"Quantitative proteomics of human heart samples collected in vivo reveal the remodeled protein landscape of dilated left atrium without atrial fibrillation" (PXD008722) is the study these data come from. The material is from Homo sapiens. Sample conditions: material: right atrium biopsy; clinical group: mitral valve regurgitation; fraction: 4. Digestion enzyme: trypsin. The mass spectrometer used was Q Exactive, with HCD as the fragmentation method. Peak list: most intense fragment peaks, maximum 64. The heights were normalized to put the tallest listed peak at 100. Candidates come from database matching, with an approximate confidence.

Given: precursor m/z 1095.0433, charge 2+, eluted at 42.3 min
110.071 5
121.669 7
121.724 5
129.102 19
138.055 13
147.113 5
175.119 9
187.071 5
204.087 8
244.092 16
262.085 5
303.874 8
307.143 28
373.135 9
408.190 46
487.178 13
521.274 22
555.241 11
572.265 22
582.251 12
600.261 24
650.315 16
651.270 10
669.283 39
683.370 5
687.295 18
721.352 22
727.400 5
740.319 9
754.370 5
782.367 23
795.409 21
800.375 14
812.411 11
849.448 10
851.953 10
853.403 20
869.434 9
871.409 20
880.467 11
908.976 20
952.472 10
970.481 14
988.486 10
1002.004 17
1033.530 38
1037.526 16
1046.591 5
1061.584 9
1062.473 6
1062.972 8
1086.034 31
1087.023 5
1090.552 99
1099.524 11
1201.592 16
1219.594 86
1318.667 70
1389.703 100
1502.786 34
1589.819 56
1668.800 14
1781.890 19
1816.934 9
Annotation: 147.113 y1 +K, 307.143 y2 +C[Carbamidomethyl], 408.190 y3 +T, 521.274 y4 +I, 650.315 y5 +E, 721.352 y6 +A, 849.448 y7 +K, 1033.530 y9 +PS, 1090.552 y10 +G, 1219.594 y11 +E, 1318.667 y12 +V, 1389.703 y13 +A, 1502.786 y14 +L, 1589.819 y15 +S, 795.409 y15++, 851.953 y16++ +L, 880.467 y17++ +G, 1816.934 y18 +G, 908.976 y18++, 1002.004 y20++ +GE, 1037.526 y21++ +A, 187.071 b2 +DA, 244.092 b3 +G, 373.135 b4 +E, 487.178 b6 +GG, 600.261 b7 +L, 687.295 b8 +S, 800.375 b9 +L, 871.409 b10 +A, 970.481 b11 +V, 1099.524 b12 +E, 1668.800 b18, 1781.890 b19 +I, 129.102 y1-H2O, 1201.592 y11-H2O, 582.251 b7-H2O, 669.283 b8-H2O, 782.367 b9-H2O, 853.403 b10-H2O, 952.472 b11-H2O, 572.265 a7, 1086.034 precursor-H2O++, 262.085 internal TC[Carbamidomethyl]
Match: DAGEGGLSLAVEGPSKAEITC[Carbamidomethyl]K
Posterior probability: 0.99
PTMs: carbamidomethylation on C21
Chemical formula: C91H153N25O35S
Calculated mass: 2188.0682 Da
Precursor error: +1.8 ppm
Matched intensity: 87%
Cleavages seen: 20 of 21
Taxon: Homo sapiens
Measured neutral mass: 2188.072 Da
Order not shown by the fragments: P14-S15